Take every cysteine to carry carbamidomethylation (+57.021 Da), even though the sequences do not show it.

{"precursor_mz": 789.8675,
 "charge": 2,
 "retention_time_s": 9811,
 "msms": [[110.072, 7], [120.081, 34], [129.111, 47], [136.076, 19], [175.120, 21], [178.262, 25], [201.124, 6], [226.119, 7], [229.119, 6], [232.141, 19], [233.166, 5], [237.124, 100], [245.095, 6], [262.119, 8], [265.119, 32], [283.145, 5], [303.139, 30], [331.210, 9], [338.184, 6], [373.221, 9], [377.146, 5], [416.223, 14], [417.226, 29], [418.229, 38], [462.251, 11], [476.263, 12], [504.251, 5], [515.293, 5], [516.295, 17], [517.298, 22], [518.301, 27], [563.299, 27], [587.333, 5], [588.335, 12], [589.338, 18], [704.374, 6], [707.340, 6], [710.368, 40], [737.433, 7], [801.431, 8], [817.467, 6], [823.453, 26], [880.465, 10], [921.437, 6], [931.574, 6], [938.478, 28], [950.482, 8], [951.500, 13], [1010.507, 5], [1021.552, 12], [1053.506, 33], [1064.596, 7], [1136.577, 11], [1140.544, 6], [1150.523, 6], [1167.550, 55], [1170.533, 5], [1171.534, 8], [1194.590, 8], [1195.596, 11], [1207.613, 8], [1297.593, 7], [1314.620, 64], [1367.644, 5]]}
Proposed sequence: TYFNDDLFTMVGR (very high)
Mods: none | Formula: C71H103N17O22S | Monoisotopic mass: 1577.7184 Da | Mass error: +1.3 ppm | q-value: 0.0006 | Order not fixed by the main ion series: T1-Y2
Assigned peaks:
F immonium 120.081
Y immonium 136.076
y_1 175.120
internal DL-CO 201.124
internal DL 229.119
y_2 232.141
a_2 237.124
internal FN 262.119
b_2 265.119
y_3 331.210
internal FND 377.146
y_4 462.251
y_5 563.299
y_6 710.368
y_7 823.453
y_8 938.478
y_9 1053.506
y_10-NH3 1150.523
y_10 1167.550
y_11-NH3 1297.593
y_11 1314.620

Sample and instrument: Sample organism: Rhizobium etli CFN 42. Experimental condition: strain: CFN42; material: free-living cells; setting: free-living culture; time: 6 h growth; medium: minimal medium with ammonium chloride and succinate. Cleaved with trypsin. Spectra were recorded on LTQ using HCD fragmentation.